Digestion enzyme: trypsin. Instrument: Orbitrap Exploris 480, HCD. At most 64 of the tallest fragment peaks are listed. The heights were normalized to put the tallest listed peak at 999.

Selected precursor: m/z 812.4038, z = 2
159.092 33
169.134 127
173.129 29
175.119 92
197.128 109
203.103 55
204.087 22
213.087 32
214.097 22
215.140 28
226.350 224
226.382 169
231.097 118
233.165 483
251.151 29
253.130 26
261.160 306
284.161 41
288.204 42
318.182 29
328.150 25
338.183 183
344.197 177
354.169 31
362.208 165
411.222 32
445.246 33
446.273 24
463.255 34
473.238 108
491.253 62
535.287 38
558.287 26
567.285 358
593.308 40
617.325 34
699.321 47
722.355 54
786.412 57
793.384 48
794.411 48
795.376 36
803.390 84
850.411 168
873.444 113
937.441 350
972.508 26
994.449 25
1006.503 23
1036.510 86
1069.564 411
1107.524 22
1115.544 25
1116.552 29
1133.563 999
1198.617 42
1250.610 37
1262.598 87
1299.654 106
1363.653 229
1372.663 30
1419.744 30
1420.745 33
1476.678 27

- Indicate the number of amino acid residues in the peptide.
  It has 15 residues.

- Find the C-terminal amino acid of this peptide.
  Arginine, written R.

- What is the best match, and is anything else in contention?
  FITEPVSGAEM[Oxidation]GTLR [99%]

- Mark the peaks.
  [(1133.563, "y11+"), (233.165, "a2+"), (1069.564, "y11-CH4SO+"), (567.285, "y11++"), (937.441, "y9+"), (261.160, "b2+"), (1363.653, "y13+"), (344.197, "b3-H2O+"), (850.411, "y8+"), (362.208, "b3+"), (169.134, "internal PV-CO"), (231.097, "internal TE"), (873.444, "y9-CH4SO+"), (197.128, "internal PV"), (473.238, "b4-H2O+"), (1299.654, "y13-CH4SO+"), (175.119, "y1+"), (1262.598, "y12+"), (1036.510, "y10+"), (491.253, "b4+"), (786.412, "y8-CH4SO+"), (203.103, "internal TE-CO"), (722.355, "y6+"), (793.384, "y7+"), (288.204, "y2+"), (284.161, "internal PVS"), (593.308, "y5+"), (535.287, "y11-CH4SO++"), (463.255, "a4+"), (213.087, "internal TE-H2O"), (1116.552, "y11-H2O+ isotope"), (215.140, "internal IT"), (972.508, "y10-CH4SO+"), (328.150, "internal TEP"), (1115.544, "y11-H2O+"), (446.273, "y4+")]

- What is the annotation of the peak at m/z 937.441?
  m/z 937.441: y9+, the last 9 residues (SGAEMGTLR), charge 1+.